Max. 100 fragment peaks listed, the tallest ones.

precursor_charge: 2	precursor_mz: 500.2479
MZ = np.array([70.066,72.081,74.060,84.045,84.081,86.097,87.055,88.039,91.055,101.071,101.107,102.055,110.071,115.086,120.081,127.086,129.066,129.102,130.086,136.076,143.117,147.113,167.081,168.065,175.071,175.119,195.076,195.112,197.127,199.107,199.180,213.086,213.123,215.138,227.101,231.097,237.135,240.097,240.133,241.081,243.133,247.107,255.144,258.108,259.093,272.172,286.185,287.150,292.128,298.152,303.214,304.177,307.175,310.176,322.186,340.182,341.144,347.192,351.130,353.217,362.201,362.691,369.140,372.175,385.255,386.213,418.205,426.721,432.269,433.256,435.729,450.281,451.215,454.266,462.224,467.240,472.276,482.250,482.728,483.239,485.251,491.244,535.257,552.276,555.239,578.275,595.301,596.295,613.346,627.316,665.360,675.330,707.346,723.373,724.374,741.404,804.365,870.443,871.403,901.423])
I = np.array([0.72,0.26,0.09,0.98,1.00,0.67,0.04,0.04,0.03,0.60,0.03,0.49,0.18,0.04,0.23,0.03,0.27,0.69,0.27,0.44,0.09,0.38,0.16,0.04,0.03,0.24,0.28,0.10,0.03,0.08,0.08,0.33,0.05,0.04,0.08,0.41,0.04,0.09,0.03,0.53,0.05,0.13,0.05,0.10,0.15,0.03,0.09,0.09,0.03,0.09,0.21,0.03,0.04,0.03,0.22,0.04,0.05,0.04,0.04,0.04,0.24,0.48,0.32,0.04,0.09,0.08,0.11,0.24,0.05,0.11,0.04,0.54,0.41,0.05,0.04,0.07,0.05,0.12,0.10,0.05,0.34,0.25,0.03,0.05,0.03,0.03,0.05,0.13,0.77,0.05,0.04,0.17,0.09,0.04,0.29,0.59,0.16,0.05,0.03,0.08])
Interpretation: EEQYFKR
Assignment confidence: 0.99
Modified residues: none; Chemical formula: C45H66N12O14; Theoretical neutral mass: 998.4821 Da; Bond coverage: 6 of 6; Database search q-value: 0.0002; Source protein: Ig-like domain-containing protein (MEDL_24569, A0A8S3RWF3); Protein's organism: Mytilus edulis; Observed mass: 998.481 Da
Assigned peaks: 84.08 imm(K-NH3), 84.05 imm(E-H2O), 613.35 y4, 101.07 imm(Q), 741.40 y5, 450.28 y3, 241.08 b2-H2O, 102.06 a1, 362.69 y5-NH3²⁺, 136.08 imm(Y), 231.10 a2, 369.14 b3-H2O, 724.37 y5-NH3, 491.24 precursor-H2O²⁺, 426.72 y6-H2O²⁺, 175.12 y1, 120.08 imm(F), 303.21 y2, 259.09 b2, 433.26 y3-NH3, 286.19 y2-NH3, 870.44 y6, 432.27 y3-H2O, 435.73 y6²⁺, 307.18 y4²⁺, 101.11 imm(K)

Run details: The biological source of the sample is Mytilus edulis. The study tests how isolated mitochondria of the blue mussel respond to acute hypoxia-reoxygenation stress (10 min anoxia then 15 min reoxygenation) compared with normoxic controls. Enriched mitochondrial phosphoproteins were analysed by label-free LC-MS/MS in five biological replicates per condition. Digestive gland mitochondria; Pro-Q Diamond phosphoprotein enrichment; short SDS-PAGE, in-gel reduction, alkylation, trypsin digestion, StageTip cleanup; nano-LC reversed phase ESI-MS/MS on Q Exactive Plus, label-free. Recorded for this sample: material: digestive gland mitochondria; extract: phosphoprotein enrichment; treatment: normoxic control. Protein cleavage by trypsin.